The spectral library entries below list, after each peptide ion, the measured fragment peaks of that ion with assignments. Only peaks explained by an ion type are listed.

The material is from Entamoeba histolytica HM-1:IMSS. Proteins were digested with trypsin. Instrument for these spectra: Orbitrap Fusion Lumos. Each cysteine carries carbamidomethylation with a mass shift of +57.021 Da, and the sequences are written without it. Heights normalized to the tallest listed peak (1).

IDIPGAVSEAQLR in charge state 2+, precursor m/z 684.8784
155.081;0.14 <int. PG>,175.119;0.07 <y1>,201.124;0.09 <a2>,226.119;0.28 <int. PGA>,229.118;0.28 <b2>
288.202;0.02 <y2>,325.187;0.12 <int. PGAV>,326.170;0.02 <int. DIP>,342.203;0.03 <b3>,412.218;0.02 <int. PGAVS>
416.262;0.03 <y3>,487.299;0.10 <y4>,505.276;0.02 <y10-H2O^2>,505.774;0.02 <y10-H2O^2 isotope>,514.280;0.70 <y10^2>
541.261;0.02 <int. PGAVSE>,570.822;0.04 <y11^2>,616.339;0.08 <y5>,703.372;0.52 <y6>,802.441;0.26 <y7>
873.478;0.16 <y8>,930.499;0.45 <y9>,1009.538;0.02 <y10-H2O>,1010.528;0.03 <y10-NH3>,1027.551;1.00 <y10>
1140.635;0.02 <y11>,1255.661;0.03 <y12>
Assignment confidence: very high

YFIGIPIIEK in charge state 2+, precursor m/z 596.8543
129.102;0.21 <y1-H2O>,130.086;0.07 <y1-NH3>,136.076;1.00 <Imm-Y>,147.113;0.19 <y1>,183.149;0.12 <int. IP-CO>
211.144;0.19 <int. IP>,258.145;0.07 <y2-H2O>,276.155;0.07 <y2>,283.144;0.92 <a2>,311.139;0.41 <b2>
324.228;0.11 <int. IPI>,381.250;0.12 <int. IGIP>,389.240;0.13 <y3>,453.271;0.09 <int. PIIE>,599.376;0.63 <y5>
769.482;0.39 <y7>,882.565;0.39 <y8>
Assignment confidence: very high

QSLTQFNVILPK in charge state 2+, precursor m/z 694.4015
147.113;0.23 <y1>,198.088;0.12 <b2-H2O>,216.098;0.18 <b2>,226.155;0.14 <y2-H2O>,244.166;1.00 <y2>
311.172;0.13 <b3-H2O>,357.250;0.23 <y3>,830.512;0.20 <y7>,900.457;0.14 <b8-H2O>,901.447;0.13 <b8-NH3>
1013.541;0.14 <b9-H2O>,1059.618;0.20 <y9>
Assignment confidence: very high

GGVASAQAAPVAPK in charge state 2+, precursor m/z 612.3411
129.102;0.14 <y1-H2O>,147.113;0.13 <y1>,159.076;0.14 <int. AS>,169.097;0.11 <int. AP>,186.124;0.15 <a3>
200.103;0.13 <int. AQ>,214.119;0.97 <b3>,226.155;0.12 <y2-H2O>,240.134;0.13 <int. AAP>,244.166;0.80 <y2>
257.161;0.19 <a4>,268.166;0.18 <int. APV>,271.140;0.09 <int. AQA>,285.156;0.27 <b4>,315.203;0.35 <y3>
339.203;0.12 <int. AAPV>,344.193;0.12 <a5>,354.177;0.22 <b5-H2O>,358.172;0.08 <int. ASAQ>,372.188;0.12 <b5>
425.215;0.13 <b6-H2O>,511.324;1.00 <y5>,582.361;0.46 <y6>,653.398;0.70 <y7>,764.430;0.21 <y8-NH3>
781.456;0.53 <y8>,852.493;0.52 <y9>,939.524;0.73 <y10>,1010.562;0.34 <y11>
Assignment confidence: very high

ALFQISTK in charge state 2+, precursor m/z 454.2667
101.071;0.09 <Imm-Q>,120.081;1.00 <Imm-F>,129.102;0.36 <y1-H2O>,130.086;0.18 <y1-NH3>,147.113;0.34 <y1>
157.133;0.99 <a2>,185.128;0.25 <b2>,201.123;0.07 <int. IS>,248.160;0.07 <y2>,276.134;0.29 <int. FQ>
335.192;0.30 <y3>,389.218;0.08 <int. LFQ>,448.277;0.27 <y4>,559.308;0.15 <y5-NH3>,576.336;0.16 <y5>
723.402;0.63 <y6>
Assignment confidence: very high